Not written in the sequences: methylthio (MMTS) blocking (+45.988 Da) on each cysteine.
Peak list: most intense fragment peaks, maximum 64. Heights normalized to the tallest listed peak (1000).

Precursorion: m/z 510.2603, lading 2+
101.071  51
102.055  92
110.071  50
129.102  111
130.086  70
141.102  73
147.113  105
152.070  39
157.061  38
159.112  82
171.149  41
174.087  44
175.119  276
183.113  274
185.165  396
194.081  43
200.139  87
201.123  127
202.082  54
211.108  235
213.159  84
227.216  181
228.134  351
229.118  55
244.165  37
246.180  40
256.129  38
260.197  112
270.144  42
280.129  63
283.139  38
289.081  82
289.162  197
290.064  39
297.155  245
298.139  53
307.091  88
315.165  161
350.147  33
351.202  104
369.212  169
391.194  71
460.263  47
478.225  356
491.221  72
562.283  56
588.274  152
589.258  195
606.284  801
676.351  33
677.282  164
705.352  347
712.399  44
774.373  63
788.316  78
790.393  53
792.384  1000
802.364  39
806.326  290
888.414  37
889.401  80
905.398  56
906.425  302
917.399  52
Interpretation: LNSVQSSER [almost certain]
Mods: none
Chemical formula: C40H70N14O17
Precursor error: +1.7 ppm
Share of listed intensity explained: 57%
Bond coverage: 7 of 8
Protein: Fatty acid synthase (FASN, P49327)
Order not fixed by the main ion series: S7-E8
Explained peaks: [(175.119, "y1"), (391.194, "y3"), (478.225, "y4"), (606.284, "y5"), (705.352, "y6"), (792.384, "y7"), (906.425, "y8"), (228.134, "b2"), (315.165, "b3"), (588.274, "y5-H2O"), (589.258, "y5-NH3"), (774.373, "y7-H2O"), (888.414, "y8-H2O"), (889.401, "y8-NH3"), (211.108, "b2-NH3"), (297.155, "b3-H2O"), (298.139, "b3-NH3"), (200.139, "a2"), (174.087, "int NS-CO"), (202.082, "int NS"), (101.071, "Q immonium"), (102.055, "E immonium")]

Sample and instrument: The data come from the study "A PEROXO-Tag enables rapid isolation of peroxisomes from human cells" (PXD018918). Species: Homo sapiens. Sample conditions: strain: HEK293T; material: whole-cell lysate; extract: none (whole-cell digest); pool: Control-PEROXO and HA-PEROXO cells combined, high pH fractionated. Enzyme used for proteolysis: trypsin. Instrument of acquisition: Q Exactive HF-X.